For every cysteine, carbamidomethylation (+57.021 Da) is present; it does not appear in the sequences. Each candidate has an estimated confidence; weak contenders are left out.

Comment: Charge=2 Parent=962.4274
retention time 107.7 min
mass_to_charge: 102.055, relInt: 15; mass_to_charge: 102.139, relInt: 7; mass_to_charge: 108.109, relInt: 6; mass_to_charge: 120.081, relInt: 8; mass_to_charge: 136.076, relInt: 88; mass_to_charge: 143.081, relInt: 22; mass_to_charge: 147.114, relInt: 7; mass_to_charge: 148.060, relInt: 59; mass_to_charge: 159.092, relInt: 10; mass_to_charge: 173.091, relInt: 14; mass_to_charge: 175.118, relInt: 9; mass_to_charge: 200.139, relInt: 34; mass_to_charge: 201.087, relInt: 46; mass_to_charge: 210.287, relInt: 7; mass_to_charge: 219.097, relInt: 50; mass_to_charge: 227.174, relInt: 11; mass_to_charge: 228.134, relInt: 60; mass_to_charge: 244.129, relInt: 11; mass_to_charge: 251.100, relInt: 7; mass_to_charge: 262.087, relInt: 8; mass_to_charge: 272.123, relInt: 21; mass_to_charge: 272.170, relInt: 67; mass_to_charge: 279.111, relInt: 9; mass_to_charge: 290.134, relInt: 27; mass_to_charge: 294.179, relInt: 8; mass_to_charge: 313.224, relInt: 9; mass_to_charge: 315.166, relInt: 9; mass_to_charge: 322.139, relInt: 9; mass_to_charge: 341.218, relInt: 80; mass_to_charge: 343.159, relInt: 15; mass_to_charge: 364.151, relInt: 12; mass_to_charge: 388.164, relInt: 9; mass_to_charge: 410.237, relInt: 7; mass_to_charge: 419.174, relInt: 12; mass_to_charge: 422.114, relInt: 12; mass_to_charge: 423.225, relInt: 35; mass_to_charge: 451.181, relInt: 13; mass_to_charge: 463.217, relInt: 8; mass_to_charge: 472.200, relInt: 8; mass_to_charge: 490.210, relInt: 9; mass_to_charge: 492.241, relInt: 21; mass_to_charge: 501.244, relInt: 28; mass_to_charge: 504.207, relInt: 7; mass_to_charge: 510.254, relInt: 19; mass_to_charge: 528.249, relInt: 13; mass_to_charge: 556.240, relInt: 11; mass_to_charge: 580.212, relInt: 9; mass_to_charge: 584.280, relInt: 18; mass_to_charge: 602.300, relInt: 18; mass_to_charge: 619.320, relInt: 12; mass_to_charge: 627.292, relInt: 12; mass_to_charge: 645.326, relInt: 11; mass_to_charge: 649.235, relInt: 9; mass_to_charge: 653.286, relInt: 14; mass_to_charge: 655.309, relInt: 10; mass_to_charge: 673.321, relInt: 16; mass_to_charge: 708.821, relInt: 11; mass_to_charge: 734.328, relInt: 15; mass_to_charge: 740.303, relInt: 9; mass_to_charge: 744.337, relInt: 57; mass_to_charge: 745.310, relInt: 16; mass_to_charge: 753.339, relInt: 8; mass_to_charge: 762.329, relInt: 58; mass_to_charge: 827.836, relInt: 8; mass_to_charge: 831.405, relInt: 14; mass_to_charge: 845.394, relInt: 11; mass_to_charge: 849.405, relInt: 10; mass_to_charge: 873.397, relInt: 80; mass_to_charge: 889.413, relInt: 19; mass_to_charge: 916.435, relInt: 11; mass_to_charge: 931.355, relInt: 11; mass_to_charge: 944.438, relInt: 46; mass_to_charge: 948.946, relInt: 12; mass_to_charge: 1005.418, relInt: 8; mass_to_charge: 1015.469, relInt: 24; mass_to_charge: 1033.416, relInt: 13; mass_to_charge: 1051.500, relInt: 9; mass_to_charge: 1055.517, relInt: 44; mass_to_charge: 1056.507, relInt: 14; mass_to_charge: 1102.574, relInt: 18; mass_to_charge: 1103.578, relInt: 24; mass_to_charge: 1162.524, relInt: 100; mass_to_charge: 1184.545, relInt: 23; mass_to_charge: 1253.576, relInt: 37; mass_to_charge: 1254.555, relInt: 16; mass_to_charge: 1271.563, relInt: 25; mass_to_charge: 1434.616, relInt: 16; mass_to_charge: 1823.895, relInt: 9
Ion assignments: y1 148.060, y2 219.097, y3 290.134, y4 419.174, y5 490.210, y6 653.286, y7 740.303, y11 1162.524, b2 228.134, b3 341.218, b4 501.244, b5 602.300, b6 762.329, b9 1055.517, b10 1184.545, b11 1271.563, b12 1434.616, y2-H2O 201.087, y3-H2O 272.123, y5-H2O 472.200, b5-H2O 584.280, b6-NH3 745.310, b11-H2O 1253.576, b11-NH3 1254.555, a2 200.139, a3 313.224, a6 734.328, int(AA) 143.081, int(LI) 227.174, int(SY) 251.100, int(CT) 262.087, int(PPV) 294.179, int(SYA) 322.139, int(AEAA) 343.159, int(YAE) 364.151, int(CTC) 422.114, int(PPVE) 423.225, int(ESYA) 451.181, int(PPVES) 510.254, int(PPVESY) 673.321, imm(E) 102.055, imm(Y) 136.076
Best match: NLICTCPPVESYAEAAE
Match probability: 99%
Lower-ranked matches: -
Modifications: only the fixed ones | Theoretical neutral mass: 1922.8390 Da | Explained intensity: 61% | Bonds covered: 13 of 16 | Measured neutral mass: 1922.840 Da | Residues the ladder does not order: N1-L2, P7-V9

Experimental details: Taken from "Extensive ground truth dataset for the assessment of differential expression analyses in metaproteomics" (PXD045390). The sample was digested using trypsin. Fragmentation: HCD; instrument: Orbitrap Exploris 480.